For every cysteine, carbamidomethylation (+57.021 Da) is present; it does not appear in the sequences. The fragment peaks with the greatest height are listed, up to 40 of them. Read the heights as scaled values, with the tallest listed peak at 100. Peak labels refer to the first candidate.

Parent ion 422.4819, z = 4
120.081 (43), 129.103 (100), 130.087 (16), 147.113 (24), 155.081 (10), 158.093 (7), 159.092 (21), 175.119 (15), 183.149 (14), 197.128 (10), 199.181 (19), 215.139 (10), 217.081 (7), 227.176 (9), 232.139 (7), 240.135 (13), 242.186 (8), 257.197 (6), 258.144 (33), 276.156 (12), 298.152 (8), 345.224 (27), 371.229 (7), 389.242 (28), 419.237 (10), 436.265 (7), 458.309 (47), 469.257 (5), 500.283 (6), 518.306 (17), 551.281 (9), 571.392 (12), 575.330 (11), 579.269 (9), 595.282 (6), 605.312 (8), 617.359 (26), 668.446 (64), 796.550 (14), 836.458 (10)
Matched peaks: 120.081 imm(F), 129.103 y1-H2O+, 130.087 y1-NH3+, 147.113 y1+, 242.186 b2+, 258.144 y2-H2O+, 276.156 y2+, 371.229 b3+, 389.242 y3+, 605.312 y5+, 836.458 b7+
Ranked matches:
  LKEITNHFVSELEK [99%]
Mods: none | Molecular formula: C76H123N19O24 | Calculated monoisotopic mass: 1685.8988 Da | Backbone bonds with an ion: 7 of 13 | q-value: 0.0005 | Measured neutral mass: 1685.898 Da | Residues whose order the peaks leave open: L1-K2, I4-H7, F8-V9, S10-E11

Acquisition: Sample organism: Verticillium dahliae JR2. Conditions of this sample: strain: JR2; material: mycelium; medium: potato dextrose medium; time: 72 h growth; extract: GFP-Trap affinity pull-down. Digestion: trypsin. Spectra were acquired on Q Exactive HF. The software merged each recognised isotope cluster into one peak at charge 1.